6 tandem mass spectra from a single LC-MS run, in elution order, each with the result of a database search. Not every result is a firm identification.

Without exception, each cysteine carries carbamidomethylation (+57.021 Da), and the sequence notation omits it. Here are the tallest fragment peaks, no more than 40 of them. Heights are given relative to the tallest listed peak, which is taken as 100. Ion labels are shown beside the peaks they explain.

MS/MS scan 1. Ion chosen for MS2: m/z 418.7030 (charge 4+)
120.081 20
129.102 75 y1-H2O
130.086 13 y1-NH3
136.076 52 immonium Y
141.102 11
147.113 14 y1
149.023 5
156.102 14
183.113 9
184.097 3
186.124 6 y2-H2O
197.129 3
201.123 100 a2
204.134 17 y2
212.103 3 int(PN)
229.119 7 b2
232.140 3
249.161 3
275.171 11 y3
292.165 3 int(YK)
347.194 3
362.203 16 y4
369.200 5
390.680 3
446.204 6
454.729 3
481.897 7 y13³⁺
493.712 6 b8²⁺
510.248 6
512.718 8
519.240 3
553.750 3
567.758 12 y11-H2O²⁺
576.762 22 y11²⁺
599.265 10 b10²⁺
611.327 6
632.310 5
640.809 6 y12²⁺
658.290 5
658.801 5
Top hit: DIYKDEIAPNLSAGK with a calcium ion in place of two protons (+37.947 Da); the site is not settled
Chance of being right: 0.90
Also possible: none

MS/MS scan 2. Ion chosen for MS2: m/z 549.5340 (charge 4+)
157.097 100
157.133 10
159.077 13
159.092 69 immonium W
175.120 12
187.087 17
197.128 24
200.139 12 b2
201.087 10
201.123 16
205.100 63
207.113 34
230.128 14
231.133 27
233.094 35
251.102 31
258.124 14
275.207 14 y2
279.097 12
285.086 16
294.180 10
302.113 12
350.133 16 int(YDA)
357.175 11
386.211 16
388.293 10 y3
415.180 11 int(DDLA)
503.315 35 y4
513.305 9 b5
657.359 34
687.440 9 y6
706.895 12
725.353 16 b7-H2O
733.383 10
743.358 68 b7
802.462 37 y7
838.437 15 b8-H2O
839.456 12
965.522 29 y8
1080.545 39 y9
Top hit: AKAELDDLAWDYDAIDIKK picked at isotope +2
Chance of being right: 0.99
Also possible: none

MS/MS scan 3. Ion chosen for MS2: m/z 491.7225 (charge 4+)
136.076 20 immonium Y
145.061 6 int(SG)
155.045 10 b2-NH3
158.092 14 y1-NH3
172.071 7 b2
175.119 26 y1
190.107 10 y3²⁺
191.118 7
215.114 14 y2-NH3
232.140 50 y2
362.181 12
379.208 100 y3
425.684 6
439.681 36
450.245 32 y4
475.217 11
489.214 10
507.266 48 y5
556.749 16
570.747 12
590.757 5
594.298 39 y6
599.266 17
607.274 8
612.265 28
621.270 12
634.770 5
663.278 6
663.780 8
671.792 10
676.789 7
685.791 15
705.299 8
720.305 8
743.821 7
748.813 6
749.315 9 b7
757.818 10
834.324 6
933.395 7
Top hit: GNPTLEVEVYTESGAFGR, carrying a calcium ion in place of two protons (+37.947 Da) at an undetermined site
Chance of being right: 0.90
Also possible: none

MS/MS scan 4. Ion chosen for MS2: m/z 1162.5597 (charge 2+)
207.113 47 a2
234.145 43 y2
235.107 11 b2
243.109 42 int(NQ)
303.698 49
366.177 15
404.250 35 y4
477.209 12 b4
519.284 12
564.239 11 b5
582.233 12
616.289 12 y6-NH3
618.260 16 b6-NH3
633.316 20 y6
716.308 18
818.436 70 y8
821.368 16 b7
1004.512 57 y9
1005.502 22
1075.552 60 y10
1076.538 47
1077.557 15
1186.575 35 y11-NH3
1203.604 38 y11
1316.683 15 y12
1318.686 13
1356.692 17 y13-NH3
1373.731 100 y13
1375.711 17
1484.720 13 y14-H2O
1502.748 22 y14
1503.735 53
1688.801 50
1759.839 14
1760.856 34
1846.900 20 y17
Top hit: SFNQSAWEGLQAWGKDNGLSK picked at isotope +1
Chance of being right: 0.99
Also possible: none

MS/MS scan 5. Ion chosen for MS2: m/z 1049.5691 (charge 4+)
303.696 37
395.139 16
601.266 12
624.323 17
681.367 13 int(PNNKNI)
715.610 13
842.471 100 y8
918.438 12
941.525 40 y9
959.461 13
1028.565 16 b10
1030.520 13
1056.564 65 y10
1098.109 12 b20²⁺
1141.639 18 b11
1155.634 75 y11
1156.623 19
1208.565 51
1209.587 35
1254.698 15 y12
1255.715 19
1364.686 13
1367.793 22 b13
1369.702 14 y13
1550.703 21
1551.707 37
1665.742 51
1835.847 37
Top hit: AIESVKAESIIILPNNKNIFMAAQSAADVVDVPAAVVETR picked at isotope +1
Chance of being right: 0.55
Also possible: other (confidence 0.45)

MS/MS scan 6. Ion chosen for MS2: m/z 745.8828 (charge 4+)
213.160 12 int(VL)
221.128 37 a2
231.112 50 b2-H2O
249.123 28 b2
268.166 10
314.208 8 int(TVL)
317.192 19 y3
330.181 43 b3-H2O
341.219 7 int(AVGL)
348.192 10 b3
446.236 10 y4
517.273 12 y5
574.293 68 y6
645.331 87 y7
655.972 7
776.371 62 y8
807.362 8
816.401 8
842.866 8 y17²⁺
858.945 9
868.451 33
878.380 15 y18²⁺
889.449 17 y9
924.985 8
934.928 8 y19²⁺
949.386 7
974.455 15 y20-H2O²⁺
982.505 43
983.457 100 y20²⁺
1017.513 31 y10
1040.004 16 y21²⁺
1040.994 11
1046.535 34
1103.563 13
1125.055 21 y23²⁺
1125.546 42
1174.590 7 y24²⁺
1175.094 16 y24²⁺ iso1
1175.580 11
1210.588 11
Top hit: FTVLTAVGLLPIAASGADLDQLMAGAEAAR, carrying a calcium ion in place of two protons (+37.947 Da) at an undetermined site
Chance of being right: 0.90
Also possible: none

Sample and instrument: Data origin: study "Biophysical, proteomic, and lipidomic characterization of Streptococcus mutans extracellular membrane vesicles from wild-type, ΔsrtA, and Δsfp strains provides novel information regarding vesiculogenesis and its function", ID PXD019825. The biological source of the sample is Streptococcus mutans serotype C. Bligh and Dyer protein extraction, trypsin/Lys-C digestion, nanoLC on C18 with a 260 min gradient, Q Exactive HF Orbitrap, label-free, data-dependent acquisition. Sample conditions: material: cytoplasmic membrane; medium: Terleckyj defined medium; genotype: srtA deletion. Digestion enzyme: trypsin. For these measurements the instrument was Q Exactive HF.